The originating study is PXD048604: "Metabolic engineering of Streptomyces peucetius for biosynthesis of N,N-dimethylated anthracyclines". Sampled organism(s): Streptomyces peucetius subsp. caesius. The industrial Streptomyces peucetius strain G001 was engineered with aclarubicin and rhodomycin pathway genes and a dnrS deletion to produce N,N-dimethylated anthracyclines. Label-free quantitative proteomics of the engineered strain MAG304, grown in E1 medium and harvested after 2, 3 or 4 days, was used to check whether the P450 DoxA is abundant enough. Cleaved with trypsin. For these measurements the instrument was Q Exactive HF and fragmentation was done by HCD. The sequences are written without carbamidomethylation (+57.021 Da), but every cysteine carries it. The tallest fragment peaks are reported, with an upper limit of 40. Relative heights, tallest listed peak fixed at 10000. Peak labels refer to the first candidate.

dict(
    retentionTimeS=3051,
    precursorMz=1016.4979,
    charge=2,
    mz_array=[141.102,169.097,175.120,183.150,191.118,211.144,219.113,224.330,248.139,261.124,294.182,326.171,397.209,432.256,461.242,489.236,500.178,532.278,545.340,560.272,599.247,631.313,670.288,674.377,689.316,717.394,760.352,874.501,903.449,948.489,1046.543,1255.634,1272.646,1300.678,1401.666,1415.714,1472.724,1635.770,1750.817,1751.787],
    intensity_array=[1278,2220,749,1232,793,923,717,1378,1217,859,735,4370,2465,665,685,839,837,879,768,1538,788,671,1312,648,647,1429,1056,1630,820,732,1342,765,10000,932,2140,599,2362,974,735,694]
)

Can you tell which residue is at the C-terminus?
Arginine [R].

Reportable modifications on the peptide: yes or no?
No, nothing to report.

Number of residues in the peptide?
19 residues in total.

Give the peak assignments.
{"175.120": "y1+ +R", "432.256": "y4+ +AVS", "545.340": "y5+ +L", "674.377": "y6+ +E", "874.501": "y8+ +SI", "1046.543": "y10+ +GD", "1272.646": "y12+ +PE", "1472.724": "y14+ +AE", "1750.817": "y16+ +DY", "169.097": "b2+ +AP", "397.209": "b4+ +LD", "560.272": "b5+ +Y", "631.313": "b6+ +A", "760.352": "b7+ +E", "141.102": "a2+", "532.278": "a5+", "183.150": "int. PL-CO", "211.144": "int. PL", "326.171": "int. PLD", "489.236": "int. PLDY", "689.316": "int. PLDYAE"}

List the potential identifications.
1) APLDYAEPEGDSIELAVSR, high, 99%

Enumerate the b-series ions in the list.
b2, b4, b5, b6 and b7.